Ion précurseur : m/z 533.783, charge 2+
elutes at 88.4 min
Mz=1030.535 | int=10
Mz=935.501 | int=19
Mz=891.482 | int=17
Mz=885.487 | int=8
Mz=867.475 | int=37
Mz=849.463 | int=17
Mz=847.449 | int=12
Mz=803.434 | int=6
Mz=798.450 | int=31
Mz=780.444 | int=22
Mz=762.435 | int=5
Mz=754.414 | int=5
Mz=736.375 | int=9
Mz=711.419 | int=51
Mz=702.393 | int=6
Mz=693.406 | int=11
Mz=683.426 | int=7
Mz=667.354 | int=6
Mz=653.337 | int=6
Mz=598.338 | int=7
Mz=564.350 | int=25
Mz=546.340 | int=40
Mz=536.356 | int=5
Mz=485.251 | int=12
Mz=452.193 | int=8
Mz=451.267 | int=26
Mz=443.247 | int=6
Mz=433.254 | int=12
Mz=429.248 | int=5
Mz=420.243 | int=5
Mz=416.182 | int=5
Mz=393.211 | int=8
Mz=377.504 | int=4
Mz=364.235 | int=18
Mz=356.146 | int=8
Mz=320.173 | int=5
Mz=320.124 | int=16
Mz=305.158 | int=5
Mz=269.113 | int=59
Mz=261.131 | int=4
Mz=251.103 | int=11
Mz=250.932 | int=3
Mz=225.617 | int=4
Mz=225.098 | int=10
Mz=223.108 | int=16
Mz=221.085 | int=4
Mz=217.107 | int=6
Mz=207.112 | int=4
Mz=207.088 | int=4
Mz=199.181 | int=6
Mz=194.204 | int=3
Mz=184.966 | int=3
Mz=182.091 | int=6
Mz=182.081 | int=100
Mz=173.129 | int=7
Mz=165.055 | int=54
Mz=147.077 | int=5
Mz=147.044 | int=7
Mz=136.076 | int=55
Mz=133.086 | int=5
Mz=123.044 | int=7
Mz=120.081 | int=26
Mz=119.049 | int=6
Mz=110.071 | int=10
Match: ILHSIFSSY
Confidence in the match: very strong, 99%
Not ruled out: n/a
Modifications: none | Calculated mass: 1065.5495 Da | Intensity explained: 64% | Bond coverage: 6 of 8 | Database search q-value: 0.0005 | Protein match: Importin-5 (IPO5, O00410) | Location: 845-853 | Residues the ladder does not order: I1-H3
Fragment assignments:
* 182.081 = y(1)
* 269.113 = y(2)
* 136.076 = Imm-Y
* 711.419 = b(6)
* 546.340 = b(5)-H2O
* 867.475 = b(8)-H2O
* 798.450 = b(7)
* 120.081 = Imm-F
* 451.267 = b(4)
* 564.350 = b(5)
* 780.444 = b(7)-H2O
* 364.235 = b(3)
* 485.251 = int HSIF
* 433.254 = b(4)-H2O
* 251.103 = y(2)-H2O
* 693.406 = b(6)-H2O
* 110.071 = Imm-H
* 225.098 = int HS
* 356.146 = y(3)
* 885.487 = b(8)
* 683.426 = a(6)
* 443.247 = b(8) 2+
* 199.181 = a(2)
* 536.356 = a(5)
* 207.088 = int HS-H2O

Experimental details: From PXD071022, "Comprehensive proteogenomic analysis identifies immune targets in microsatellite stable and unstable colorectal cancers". The sample under study is from Homo sapiens. The samples were not digested with a protease. Source instrument: Orbitrap Ascend.